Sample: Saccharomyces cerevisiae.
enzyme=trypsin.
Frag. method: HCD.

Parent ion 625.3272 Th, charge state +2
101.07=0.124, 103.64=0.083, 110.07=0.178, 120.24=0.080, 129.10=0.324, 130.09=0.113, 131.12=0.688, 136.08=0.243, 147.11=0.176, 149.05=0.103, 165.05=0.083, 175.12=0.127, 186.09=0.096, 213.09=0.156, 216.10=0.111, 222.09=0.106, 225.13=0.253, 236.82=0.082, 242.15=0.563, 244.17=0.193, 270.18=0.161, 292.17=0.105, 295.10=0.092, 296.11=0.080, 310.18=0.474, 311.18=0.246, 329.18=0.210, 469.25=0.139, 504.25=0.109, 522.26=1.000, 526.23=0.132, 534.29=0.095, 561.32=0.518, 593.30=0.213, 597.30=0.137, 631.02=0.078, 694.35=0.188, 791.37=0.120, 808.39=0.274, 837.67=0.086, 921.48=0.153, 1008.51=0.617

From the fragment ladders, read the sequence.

The neutral mass is 1248.640 Da for the 2+ precursor at m/z 625.3272.

The y ions, taken from the C-terminus, build up from water plus a proton (19.018):
y1 147.11: +128.09 = K
y2 310.18: +163.07 = Y
y4 522.26: +212.08 = a gap that fits D + P (order open)
y5 593.30: +71.04 = A
y6 694.35: +101.05 = T
y7 808.39: +114.04 = N
y8 921.48: +113.09 = L/I
y9 1008.51: +87.03 = S
The whole peptide (MH+) lies 241.14 above the last y ion, matching a gap that fits L/I + Q (order open)

b ladder, starting at 1.007 for a proton, read from the N-terminus:
b2 242.15: +241.14 = a gap that fits L/I + Q (order open)
b3 329.18: +87.03 = S

Putting the steps together: [241.14]SLNTA[212.08]YK. This is not a full sequence. L = Leu or Ile.

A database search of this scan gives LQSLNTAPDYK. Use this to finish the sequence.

Gap 241.14 -> LQ (241.143)
Gap 212.08 -> PD (212.080)
Whole peptide: calculated 1248.635 Da, measured 1248.640.

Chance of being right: 0.99
Labelled peaks: 147.11 y1, 310.18 y2, 522.26 y4, 593.30 y5, 694.35 y6, 808.39 y7, 921.48 y8, 1008.51 y9, 242.15 b2, 329.18 b3, 129.10 y1-H2O, 130.09 y1-NH3, 292.17 y2-H2O, 504.25 y4-H2O, 791.37 y7-NH3, 225.13 b2-NH3, 311.18 b3-H2O, 213.09 PD internal, 216.10 QS internal, 101.07 Imm-Q, 136.08 Imm-Y